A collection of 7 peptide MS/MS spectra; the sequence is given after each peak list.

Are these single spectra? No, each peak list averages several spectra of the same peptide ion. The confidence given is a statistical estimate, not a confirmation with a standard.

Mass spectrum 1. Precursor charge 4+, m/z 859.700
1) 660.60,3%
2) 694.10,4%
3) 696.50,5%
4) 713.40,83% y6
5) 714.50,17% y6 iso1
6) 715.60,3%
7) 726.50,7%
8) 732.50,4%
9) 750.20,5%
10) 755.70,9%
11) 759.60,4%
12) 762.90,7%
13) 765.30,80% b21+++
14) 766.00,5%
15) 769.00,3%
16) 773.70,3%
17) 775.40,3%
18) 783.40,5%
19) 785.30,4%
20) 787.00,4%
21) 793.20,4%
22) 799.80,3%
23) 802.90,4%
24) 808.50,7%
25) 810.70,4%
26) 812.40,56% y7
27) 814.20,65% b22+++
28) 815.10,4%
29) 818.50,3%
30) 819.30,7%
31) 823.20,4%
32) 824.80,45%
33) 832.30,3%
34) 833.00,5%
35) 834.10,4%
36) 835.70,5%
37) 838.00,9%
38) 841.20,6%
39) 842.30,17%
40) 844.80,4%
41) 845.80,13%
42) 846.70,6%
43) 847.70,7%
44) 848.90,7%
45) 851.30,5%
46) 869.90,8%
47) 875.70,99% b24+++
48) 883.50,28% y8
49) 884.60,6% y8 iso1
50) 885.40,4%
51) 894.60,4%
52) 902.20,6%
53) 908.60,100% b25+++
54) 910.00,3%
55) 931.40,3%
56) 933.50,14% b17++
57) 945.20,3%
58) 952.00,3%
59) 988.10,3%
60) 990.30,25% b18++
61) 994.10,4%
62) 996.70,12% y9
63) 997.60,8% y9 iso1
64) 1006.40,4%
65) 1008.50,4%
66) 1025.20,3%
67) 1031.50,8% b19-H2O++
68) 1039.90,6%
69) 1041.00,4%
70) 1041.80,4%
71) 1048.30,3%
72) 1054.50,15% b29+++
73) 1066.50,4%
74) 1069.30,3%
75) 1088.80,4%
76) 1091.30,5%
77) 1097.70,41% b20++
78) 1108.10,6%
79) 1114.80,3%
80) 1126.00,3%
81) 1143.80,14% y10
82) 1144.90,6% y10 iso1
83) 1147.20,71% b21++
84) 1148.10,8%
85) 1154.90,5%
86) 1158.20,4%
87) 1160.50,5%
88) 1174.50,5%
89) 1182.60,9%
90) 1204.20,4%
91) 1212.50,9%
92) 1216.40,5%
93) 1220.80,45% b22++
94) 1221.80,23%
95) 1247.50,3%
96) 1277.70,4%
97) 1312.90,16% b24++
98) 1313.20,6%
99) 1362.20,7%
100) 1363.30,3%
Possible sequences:
1. SLANIVHEEDVVHGSDYLTNVFIAVPLNLEK - 90%
Modified residues: none
Backbone bonds with an ion: 9 of 30

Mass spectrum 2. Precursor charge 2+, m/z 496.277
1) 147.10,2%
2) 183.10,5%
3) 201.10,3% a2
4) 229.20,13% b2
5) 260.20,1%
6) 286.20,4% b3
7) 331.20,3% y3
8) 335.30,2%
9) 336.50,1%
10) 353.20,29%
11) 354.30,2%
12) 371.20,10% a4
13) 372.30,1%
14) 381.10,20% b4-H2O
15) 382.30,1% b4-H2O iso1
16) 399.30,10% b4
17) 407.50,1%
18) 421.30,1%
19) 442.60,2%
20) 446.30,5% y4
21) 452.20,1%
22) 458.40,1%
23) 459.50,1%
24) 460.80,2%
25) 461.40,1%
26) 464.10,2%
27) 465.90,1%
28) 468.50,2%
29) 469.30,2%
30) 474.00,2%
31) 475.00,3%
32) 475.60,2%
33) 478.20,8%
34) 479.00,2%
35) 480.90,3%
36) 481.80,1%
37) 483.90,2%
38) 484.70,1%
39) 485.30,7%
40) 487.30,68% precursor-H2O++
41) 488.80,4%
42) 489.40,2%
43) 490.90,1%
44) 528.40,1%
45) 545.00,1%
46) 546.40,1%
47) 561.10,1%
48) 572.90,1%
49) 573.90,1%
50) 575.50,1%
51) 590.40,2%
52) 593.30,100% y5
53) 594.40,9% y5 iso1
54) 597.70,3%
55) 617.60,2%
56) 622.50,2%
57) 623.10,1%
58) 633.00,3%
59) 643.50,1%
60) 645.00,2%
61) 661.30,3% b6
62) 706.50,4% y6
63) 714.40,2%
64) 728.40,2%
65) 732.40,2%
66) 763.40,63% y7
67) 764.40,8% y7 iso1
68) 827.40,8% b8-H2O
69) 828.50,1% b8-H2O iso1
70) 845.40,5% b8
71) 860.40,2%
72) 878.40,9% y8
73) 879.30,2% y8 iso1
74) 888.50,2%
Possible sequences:
1. LDGIFDAIK - 99%
Modified residues: none
Backbone bonds with an ion: 7 of 8

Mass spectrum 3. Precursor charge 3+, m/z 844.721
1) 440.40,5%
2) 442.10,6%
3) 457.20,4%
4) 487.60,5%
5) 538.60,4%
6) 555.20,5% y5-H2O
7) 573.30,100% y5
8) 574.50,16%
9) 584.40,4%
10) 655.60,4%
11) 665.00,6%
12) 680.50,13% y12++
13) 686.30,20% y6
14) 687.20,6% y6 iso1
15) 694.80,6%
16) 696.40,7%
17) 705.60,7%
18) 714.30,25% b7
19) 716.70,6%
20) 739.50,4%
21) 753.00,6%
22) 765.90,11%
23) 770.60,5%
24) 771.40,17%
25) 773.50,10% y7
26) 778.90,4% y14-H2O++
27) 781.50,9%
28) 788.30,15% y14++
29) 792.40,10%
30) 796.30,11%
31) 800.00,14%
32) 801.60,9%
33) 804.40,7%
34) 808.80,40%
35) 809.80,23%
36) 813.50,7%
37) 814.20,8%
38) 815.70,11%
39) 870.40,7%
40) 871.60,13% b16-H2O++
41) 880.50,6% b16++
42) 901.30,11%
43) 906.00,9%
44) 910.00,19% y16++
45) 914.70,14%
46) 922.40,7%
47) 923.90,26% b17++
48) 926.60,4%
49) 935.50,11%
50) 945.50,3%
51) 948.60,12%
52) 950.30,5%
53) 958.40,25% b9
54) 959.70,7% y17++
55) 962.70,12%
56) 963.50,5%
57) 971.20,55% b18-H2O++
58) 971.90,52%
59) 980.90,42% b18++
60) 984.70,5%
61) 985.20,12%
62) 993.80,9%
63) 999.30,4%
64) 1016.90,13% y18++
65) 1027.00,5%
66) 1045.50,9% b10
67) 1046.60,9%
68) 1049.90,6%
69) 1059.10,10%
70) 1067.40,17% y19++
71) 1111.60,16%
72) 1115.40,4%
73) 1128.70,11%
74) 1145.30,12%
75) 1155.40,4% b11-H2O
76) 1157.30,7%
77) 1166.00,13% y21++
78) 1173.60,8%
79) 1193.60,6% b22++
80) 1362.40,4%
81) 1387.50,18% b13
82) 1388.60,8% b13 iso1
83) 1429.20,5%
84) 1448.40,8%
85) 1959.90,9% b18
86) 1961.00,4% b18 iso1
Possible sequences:
1. SDPVTDVDESQTIDEQSIPEAEK - 99%
Modified residues: none
Backbone bonds with an ion: 13 of 22

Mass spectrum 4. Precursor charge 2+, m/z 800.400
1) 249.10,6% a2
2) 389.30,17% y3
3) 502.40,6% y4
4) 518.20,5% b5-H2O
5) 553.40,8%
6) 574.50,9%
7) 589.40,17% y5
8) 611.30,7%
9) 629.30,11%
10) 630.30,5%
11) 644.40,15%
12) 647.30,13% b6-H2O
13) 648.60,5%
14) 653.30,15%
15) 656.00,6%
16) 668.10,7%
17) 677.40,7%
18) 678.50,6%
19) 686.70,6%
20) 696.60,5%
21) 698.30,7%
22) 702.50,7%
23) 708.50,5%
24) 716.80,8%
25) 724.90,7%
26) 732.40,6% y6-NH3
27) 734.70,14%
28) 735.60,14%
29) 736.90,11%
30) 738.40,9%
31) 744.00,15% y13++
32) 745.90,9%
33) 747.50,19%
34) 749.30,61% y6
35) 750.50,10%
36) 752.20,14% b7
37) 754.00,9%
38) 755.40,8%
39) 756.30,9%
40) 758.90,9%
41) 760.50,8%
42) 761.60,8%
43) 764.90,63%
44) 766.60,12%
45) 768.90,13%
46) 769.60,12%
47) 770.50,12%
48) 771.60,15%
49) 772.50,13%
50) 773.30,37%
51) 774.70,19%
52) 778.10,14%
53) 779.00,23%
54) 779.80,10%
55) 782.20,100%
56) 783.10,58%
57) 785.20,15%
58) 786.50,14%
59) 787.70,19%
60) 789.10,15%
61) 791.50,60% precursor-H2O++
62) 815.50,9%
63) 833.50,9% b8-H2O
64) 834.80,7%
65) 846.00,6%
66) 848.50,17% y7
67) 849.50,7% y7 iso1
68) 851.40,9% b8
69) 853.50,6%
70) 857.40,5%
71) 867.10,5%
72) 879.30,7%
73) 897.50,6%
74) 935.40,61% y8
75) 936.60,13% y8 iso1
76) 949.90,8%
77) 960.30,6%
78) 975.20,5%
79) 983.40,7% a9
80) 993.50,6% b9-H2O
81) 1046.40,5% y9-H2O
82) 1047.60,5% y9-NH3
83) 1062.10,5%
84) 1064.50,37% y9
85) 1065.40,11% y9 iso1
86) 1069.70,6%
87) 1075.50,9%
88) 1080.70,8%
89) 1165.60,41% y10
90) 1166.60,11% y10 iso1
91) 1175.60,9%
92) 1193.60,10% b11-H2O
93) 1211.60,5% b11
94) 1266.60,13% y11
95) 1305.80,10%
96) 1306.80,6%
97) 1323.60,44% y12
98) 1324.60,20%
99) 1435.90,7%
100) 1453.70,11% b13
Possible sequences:
1. LYGTTESVC(cam)SILEK - 99%
Modified residues: carbamidomethylation on C9
Backbone bonds with an ion: 12 of 13

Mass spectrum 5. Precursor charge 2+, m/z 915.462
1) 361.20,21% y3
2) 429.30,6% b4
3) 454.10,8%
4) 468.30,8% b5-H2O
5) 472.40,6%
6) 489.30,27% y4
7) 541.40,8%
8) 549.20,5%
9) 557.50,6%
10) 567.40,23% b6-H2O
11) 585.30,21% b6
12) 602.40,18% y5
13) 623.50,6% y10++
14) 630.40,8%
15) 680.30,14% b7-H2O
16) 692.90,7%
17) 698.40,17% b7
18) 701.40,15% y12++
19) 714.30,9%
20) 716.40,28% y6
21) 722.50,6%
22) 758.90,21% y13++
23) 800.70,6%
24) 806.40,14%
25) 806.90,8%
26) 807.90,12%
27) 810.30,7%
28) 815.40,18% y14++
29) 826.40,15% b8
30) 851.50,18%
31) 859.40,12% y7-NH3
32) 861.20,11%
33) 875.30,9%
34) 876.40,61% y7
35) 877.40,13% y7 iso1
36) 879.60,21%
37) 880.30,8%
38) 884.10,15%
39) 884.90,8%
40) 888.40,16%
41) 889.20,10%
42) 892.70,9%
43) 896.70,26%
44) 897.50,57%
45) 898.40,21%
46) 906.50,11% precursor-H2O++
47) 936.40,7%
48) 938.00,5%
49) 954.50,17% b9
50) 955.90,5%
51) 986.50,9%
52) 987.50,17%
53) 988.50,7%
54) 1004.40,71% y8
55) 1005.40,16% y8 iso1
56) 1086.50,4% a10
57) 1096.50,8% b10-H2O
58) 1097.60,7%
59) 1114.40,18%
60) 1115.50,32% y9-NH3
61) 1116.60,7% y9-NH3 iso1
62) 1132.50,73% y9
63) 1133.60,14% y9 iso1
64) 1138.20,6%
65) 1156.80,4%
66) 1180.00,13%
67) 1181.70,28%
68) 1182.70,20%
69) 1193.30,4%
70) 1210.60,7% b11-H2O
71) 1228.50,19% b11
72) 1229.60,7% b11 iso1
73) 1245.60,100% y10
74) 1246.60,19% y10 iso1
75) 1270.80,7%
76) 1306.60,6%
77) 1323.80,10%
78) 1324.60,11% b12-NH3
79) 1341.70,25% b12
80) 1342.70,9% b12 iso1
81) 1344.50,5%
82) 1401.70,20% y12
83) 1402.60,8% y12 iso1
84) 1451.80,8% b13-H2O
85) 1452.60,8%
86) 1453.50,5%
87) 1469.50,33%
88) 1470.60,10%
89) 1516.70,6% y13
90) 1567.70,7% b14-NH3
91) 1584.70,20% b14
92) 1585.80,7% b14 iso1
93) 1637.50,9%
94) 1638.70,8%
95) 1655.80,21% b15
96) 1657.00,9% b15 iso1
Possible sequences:
1. SLIDGVLQQC(cam)NLQDAR - 99%
Modified residues: carbamidomethylation on C10
Backbone bonds with an ion: 13 of 15

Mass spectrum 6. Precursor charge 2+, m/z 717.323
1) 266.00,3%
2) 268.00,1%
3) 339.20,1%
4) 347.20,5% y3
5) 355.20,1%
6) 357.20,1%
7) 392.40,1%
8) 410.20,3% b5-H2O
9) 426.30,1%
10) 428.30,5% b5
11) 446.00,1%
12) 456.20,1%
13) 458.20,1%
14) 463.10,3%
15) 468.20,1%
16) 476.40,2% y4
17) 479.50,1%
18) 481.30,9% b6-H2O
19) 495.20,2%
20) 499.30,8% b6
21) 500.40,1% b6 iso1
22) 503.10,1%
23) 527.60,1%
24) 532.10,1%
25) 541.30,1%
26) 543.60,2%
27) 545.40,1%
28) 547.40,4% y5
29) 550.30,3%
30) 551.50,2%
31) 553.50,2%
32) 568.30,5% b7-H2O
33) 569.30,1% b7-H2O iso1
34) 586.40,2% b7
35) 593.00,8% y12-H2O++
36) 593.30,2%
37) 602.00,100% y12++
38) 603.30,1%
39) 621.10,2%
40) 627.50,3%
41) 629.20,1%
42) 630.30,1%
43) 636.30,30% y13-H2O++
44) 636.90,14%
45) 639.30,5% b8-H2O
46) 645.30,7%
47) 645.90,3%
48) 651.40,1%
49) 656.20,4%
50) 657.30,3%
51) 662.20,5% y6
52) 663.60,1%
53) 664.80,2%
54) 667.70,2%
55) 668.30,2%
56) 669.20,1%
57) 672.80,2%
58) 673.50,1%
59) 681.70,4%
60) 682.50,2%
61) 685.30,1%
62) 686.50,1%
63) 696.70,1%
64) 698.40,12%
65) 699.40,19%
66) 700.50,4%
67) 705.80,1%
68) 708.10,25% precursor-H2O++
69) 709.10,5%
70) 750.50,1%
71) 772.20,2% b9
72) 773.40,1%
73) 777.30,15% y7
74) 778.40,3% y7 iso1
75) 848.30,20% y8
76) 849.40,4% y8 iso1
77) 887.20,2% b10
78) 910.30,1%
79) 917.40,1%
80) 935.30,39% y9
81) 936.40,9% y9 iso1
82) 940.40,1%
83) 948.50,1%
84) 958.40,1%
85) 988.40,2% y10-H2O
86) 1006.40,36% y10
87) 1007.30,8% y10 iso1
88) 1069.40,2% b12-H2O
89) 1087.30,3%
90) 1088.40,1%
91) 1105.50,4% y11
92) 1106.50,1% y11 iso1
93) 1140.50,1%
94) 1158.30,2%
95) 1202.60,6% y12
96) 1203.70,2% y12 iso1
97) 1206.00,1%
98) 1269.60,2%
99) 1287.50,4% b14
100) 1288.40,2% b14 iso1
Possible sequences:
1. SGSPVASADDAEAEK - 99%
Modified residues: none
Backbone bonds with an ion: 11 of 14

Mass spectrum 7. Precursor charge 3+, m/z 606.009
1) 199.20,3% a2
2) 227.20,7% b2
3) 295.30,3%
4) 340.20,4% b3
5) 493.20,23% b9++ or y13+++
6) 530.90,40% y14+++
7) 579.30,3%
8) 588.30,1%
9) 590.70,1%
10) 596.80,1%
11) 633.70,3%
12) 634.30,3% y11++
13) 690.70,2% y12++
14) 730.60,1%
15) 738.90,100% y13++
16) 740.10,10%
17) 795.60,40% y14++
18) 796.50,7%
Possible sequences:
1. LLLPISNAYVHLSGYR - 90%
Modified residues: none
Backbone bonds with an ion: 4 of 15

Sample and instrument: Sample: Schizosaccharomyces pombe. Fragmentation method: CID. Fragments were measured at unit resolution, so match them within 0.5 m/z.